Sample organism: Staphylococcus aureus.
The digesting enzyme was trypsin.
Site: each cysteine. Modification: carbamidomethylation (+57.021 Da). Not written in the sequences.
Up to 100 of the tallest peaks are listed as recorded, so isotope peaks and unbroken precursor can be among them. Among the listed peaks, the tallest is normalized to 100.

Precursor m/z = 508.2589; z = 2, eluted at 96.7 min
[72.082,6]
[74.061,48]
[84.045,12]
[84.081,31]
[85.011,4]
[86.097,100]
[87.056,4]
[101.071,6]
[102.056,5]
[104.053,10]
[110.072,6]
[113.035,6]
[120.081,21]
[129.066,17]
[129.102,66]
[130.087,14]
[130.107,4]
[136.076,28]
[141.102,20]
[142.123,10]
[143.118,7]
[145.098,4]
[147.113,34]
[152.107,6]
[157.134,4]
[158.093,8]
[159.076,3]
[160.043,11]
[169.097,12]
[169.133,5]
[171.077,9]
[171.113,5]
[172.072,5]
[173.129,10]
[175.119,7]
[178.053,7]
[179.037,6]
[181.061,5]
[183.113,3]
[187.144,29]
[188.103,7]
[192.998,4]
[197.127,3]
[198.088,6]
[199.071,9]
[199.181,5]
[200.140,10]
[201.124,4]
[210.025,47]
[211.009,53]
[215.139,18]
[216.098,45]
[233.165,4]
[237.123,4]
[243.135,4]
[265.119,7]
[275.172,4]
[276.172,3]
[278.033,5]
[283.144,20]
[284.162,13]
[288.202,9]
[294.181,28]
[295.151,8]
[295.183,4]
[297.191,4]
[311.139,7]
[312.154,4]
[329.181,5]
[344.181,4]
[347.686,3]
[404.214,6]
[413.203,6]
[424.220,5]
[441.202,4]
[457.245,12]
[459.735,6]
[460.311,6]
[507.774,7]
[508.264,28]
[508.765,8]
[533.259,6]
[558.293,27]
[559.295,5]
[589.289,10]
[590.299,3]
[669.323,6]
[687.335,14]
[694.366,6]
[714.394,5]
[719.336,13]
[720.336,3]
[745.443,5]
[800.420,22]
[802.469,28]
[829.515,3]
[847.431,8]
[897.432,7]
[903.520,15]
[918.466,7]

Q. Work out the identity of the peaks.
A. a1 74.061 | imm(E-H2O) 84.045 | imm(K-NH3) 84.081 | imm(L/I) 86.097 | imm(N) 87.056 | imm(E) 102.056 | imm(F) 120.081 | y1-H2O 129.102 | y1-NH3 130.087 | y1-H2O+i 130.107 | imm(Y) 136.076 | y1 147.113 | a2 188.103 | b2-H2O 198.088 | b2-NH3 199.071 | b2 216.098 | y2-H2O 276.172 | y2 294.181 | y2+i 295.183 | b3-NH3 312.154 | b3 329.181 | int(LET) 344.181 | b4-NH3 441.202 | y3 457.245 | y4 558.293 | y4+i 559.295 | y5-H2O 669.323 | y5 687.335 | y6 800.420 | y7-NH3 897.432

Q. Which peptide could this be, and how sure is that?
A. TNLETYFK
P(correct): 99%

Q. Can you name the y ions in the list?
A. y1, y2, y3, y4, y5 and y6.

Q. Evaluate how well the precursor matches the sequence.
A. That is an error of +1.0 ppm, since the calculated m/z is 508.2584.

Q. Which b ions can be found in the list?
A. b2 and b3.

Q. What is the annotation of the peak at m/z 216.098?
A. The signal at m/z 216.098 corresponds to b2, namely the first 2 residues (TN), charge 1+.